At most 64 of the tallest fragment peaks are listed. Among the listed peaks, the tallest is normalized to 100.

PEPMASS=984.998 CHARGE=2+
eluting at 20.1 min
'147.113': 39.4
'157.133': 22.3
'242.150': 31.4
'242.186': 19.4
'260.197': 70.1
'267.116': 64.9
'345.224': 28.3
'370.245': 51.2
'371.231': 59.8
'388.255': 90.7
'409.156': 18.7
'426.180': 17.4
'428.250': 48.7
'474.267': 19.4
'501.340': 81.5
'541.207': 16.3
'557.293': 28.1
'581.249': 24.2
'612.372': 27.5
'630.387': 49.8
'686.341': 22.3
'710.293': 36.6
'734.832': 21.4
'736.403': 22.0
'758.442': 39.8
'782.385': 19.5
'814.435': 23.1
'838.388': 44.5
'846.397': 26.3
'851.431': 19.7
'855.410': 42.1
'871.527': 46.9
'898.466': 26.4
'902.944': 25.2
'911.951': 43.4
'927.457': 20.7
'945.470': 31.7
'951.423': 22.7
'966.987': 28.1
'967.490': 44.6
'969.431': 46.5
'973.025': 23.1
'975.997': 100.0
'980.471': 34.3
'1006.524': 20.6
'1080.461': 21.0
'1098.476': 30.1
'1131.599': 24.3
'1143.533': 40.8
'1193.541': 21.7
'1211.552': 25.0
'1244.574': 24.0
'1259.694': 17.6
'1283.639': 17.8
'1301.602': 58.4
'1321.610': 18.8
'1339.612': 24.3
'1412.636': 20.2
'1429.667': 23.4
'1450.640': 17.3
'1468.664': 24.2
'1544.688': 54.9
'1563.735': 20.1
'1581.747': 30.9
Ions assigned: 147.113 is y(1), 260.197 is y(2), 388.255 is y(3), 501.340 is y(4), 630.387 is y(5), 758.442 is y(6), 871.527 is y(7), 1131.599 is y(9), 1259.694 is y(10), 428.250 is b(4), 557.293 is b(5), 710.293 is b(6), 838.388 is b(7), 969.431 is b(8), 1098.476 is b(9), 1211.552 is b(10), 1339.612 is b(11), 1468.664 is b(12), 734.832 is b(12)++, 1581.747 is b(13), 855.410 is b(14)++, 911.951 is b(15)++, 242.186 is y(2)-H2O, 370.245 is y(3)-H2O, 371.231 is y(3)-NH3, 612.372 is y(5)-H2O, 951.423 is b(8)-H2O, 1080.461 is b(9)-H2O, 1193.541 is b(10)-H2O, 1321.610 is b(11)-H2O, 1450.640 is b(12)-H2O, 1563.735 is b(13)-H2O, 846.397 is b(14)-H2O++, 902.944 is b(15)-H2O++, 157.133 is a(2), 975.997 is precursor-H2O++, 242.150 is LQ internal
Proposed sequence: ALKDEEKMELQEIQLK and an aluminium ion in place of three protons (+23.958 Da), position not fixed by the fragments - fairly confident
From protein: Tropomyosin alpha-3 chain (TPM3, P06753)
Protein's organism: Homo sapiens

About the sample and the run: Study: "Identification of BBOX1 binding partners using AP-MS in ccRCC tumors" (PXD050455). Sampled organism(s): Homo sapiens. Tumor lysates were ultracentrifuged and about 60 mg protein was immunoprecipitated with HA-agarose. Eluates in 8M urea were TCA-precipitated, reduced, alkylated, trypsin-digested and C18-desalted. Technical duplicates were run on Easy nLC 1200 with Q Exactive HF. Proteins were proteolysed with trypsin. How were the spectra acquired? On Q Exactive HF, using HCD.